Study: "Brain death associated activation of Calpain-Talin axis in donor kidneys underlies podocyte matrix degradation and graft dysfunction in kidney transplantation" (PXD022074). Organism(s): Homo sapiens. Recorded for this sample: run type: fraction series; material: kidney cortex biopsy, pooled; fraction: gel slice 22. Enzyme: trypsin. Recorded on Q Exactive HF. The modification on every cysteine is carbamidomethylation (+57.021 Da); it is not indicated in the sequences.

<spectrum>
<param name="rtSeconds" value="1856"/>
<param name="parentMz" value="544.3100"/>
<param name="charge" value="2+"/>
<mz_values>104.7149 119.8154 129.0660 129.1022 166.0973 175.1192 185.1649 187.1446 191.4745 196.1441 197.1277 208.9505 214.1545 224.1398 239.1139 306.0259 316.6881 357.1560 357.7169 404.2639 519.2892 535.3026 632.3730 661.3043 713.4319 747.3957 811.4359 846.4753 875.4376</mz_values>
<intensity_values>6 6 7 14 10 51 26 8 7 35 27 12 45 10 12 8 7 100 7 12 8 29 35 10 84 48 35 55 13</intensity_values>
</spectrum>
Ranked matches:
  QIVDLDTKR - 99%
Mods: none
Monoisotopic mass: 1086.6033 Da
Matched intensity: 41%
Bonds covered: 6 of 8
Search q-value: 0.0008
Source protein: p53 and DNA damage-regulated protein 1 (PDRG1, Q9NUG6)
Protein positions: 29-37
Taxon: Homo sapiens
Measured neutral mass: 1086.605 Da
Residues whose order the peaks leave open: Q1-I2, T7-K8
Annotation: 175.1192 y1; 214.1545 a2; 224.1398 b2-H2O; 316.6881 y5^2+; 404.2639 y3; 519.2892 y4; 535.3026 prec-H2O^2+; 632.3730 y5; 747.3957 y6; 846.4753 y7